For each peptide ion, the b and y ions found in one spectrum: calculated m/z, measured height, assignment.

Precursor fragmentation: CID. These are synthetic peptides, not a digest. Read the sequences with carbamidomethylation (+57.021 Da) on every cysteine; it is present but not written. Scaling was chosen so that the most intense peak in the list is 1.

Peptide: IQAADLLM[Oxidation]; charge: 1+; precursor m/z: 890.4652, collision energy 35
1) 279.137/0.04 "y2"
2) 313.187/0.01 "b3"
3) 384.224/0.02 "b4"
4) 392.221/0.05 "y3"
5) 499.251/0.13 "b5"
6) 507.248/0.08 "y4"
7) 578.285/0.09 "y5"
8) 612.335/0.52 "b6"
9) 649.323/0.28 "y6"
10) 725.419/1.00 "b7"
11) 777.381/0.02 "y7"

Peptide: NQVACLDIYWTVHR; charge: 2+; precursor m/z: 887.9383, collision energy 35
1) 698.373/0.50 "y5"
2) 766.888/0.50 "y12^2"
3) 861.437/1.00 "y6"
4) 974.521/0.50 "y7"
5) 1089.548/1.00 "y8"
6) 1362.662/0.50 "y10"
7) 1433.699/1.00 "y11"

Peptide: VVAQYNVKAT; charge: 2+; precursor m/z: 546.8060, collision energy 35
1) 191.103/0.05 "y2"
2) 199.144/0.23 "b2"
3) 270.181/0.04 "b3"
4) 319.198/0.25 "y3"
5) 348.190/0.05 "y6^2"
6) 398.240/0.10 "b4"
7) 412.219/0.13 "y7^2"
8) 418.266/0.10 "y4"
9) 447.738/0.34 "y8^2"
10) 451.758/0.11 "b8^2"
11) 487.277/1.00 "b9^2"
12) 497.272/0.29 "y9^2"
13) 532.309/0.25 "y5"
14) 561.303/0.05 "b5"
15) 675.346/0.05 "b6"
16) 695.372/0.25 "y6"
17) 774.414/0.34 "b7"
18) 823.431/0.12 "y7"
19) 894.468/0.74 "y8"
20) 902.509/0.21 "b8"
21) 973.547/0.12 "b9"

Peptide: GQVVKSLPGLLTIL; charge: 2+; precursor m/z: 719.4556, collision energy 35
1) 245.186/0.09 "y2"
2) 285.156/0.09 "b3"
3) 346.234/0.09 "y3"
4) 384.224/0.18 "b4"
5) 459.318/0.27 "y4"
6) 490.300/0.09 "b10^2"
7) 512.319/0.14 "b5"
8) 527.847/0.09 "y10^2"
9) 546.842/0.18 "b11^2"
10) 577.381/0.32 "y11^2"
11) 597.366/1.00 "b12^2"
12) 599.351/0.09 "b6"
13) 626.916/0.09 "y12^2"
14) 629.423/0.05 "y6"
15) 653.908/0.82 "b13^2"
16) 690.945/0.09 "y13^2"
17) 712.435/0.32 "b7"
18) 726.476/0.59 "y7"
19) 809.488/0.05 "b8"
20) 839.560/0.09 "y8"
21) 926.592/0.09 "y9"
22) 979.594/0.64 "b10"
23) 1054.687/0.09 "y10"
24) 1092.678/0.41 "b11"
25) 1153.755/0.09 "y11"
26) 1193.725/0.23 "b12"

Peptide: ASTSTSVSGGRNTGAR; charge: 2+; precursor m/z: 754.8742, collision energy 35
1) 303.178/0.19 "y3"
2) 394.710/0.12 "y8^2"
3) 404.225/0.25 "y4"
4) 438.226/0.12 "y9^2"
5) 487.760/0.19 "y10^2"
6) 518.268/0.62 "y5"
7) 531.276/0.25 "y11^2"
8) 581.800/0.25 "y12^2"
9) 625.316/0.31 "y13^2"
10) 632.300/0.12 "b14^2"
11) 674.369/0.06 "y6"
12) 675.840/0.31 "y14^2"
13) 719.356/0.31 "y15^2"
14) 721.336/0.19 "b8"
15) 731.391/0.38 "y7"
16) 788.412/0.12 "y8"
17) 875.444/0.19 "y9"
18) 974.513/0.12 "y10"
19) 991.480/0.44 "b11"
20) 1061.545/0.06 "y11"
21) 1105.523/0.25 "b12"
22) 1206.571/0.19 "b13"
23) 1263.592/0.12 "b14"
24) 1334.630/1.00 "b15"

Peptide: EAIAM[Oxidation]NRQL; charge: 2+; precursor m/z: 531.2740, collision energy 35
1) 201.087/0.16 "b2"
2) 260.160/0.05 "y2"
3) 314.171/0.10 "b3"
4) 374.692/0.03 "y6^2"
5) 385.208/0.10 "b4"
6) 401.697/0.05 "b7^2"
7) 416.262/0.06 "y3"
8) 431.234/1.00 "y7^2"
9) 465.727/0.71 "b8^2"
10) 466.753/0.07 "y8^2"
11) 646.286/0.01 "b6"
12) 677.340/0.31 "y5"
13) 748.377/0.30 "y6"
14) 802.388/0.13 "b7"
15) 861.461/0.20 "y7"
16) 930.446/0.06 "b8"

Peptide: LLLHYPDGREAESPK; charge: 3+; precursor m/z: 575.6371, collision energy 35
1) 227.175/0.04 "b2"
2) 244.166/0.01 "y2"
3) 331.198/0.03 "y3"
4) 437.225/1.00 "y8^2"
5) 477.318/0.03 "b4"
6) 494.738/0.02 "y9^2"
7) 531.277/0.01 "y5"
8) 543.265/0.13 "y10^2"
9) 624.796/0.19 "y11^2"
10) 640.382/0.07 "b5"
11) 693.326/0.21 "y12^2"
12) 697.857/0.06 "b12^2"
13) 741.373/0.06 "b13^2"
14) 749.868/0.22 "y13^2"
15) 806.410/0.01 "y14^2"
16) 852.461/0.30 "b7"
17) 1085.522/0.01 "y10"

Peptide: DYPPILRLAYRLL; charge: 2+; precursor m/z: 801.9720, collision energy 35
1) 614.400/0.01 "y10^2"
2) 662.927/0.14 "y11^2"
3) 679.883/0.04 "b11^2"
4) 736.425/0.06 "b12^2"
5) 744.458/1.00 "y12^2"
6) 748.472/0.02 "y6"

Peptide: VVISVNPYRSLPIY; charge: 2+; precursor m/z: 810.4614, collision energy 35
1) 392.218/0.45 "y3"
2) 498.329/0.02 "b5"
3) 505.302/0.02 "y4"
4) 558.314/0.02 "b10^2"
5) 592.334/0.02 "y5"
6) 612.372/0.05 "b6"
7) 614.856/0.04 "b11^2"
8) 654.851/0.06 "y11^2"
9) 663.382/0.09 "b12^2"
10) 711.393/0.09 "y12^2"
11) 719.924/0.15 "b13^2"
12) 748.435/0.02 "y6"
13) 1008.551/0.15 "y8"
14) 1028.589/0.05 "b9"
15) 1115.621/0.04 "b10"
16) 1122.594/0.15 "y9"
17) 1221.663/0.02 "y10"
18) 1228.705/1.00 "b11"
19) 1308.695/0.03 "y11"

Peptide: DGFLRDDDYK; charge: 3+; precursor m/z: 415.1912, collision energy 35
1) 173.056/0.06 "b2"
2) 270.619/0.01 "y4^2"
3) 295.158/0.02 "b5^2"
4) 310.176/0.27 "y2"
5) 320.124/0.11 "b3"
6) 328.132/0.02 "y5^2"
7) 406.183/0.35 "y6^2"
8) 425.203/0.04 "y3"
9) 433.208/0.02 "b4"
10) 462.725/1.00 "y7^2"
11) 467.699/0.21 "b8^2"
12) 536.259/0.56 "y8^2"
13) 540.230/0.03 "y4"
14) 549.230/0.01 "b9^2"
15) 564.770/0.09 "y9^2"
16) 655.257/0.06 "y5"

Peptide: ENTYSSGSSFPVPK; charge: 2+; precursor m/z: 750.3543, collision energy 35
1) 244.093/0.54 "b2"
2) 343.234/0.03 "y3"
3) 345.140/0.06 "b3"
4) 440.287/0.59 "y4"
5) 508.204/0.06 "b4"
6) 578.288/0.10 "y11^2"
7) 587.355/0.32 "y5"
8) 595.236/0.05 "b5"
9) 674.387/0.25 "y6"
10) 682.268/0.04 "b6"
11) 685.833/0.03 "y13^2"
12) 761.419/0.21 "y7"
13) 818.441/0.60 "y8"
14) 826.321/0.05 "b8"
15) 905.473/0.62 "y9"
16) 913.353/0.06 "b9"
17) 992.505/1.00 "y10"
18) 1060.422/0.18 "b10"
19) 1155.568/0.24 "y11"
20) 1157.475/0.02 "b11"
21) 1256.543/0.82 "b12"
22) 1353.596/0.01 "b13"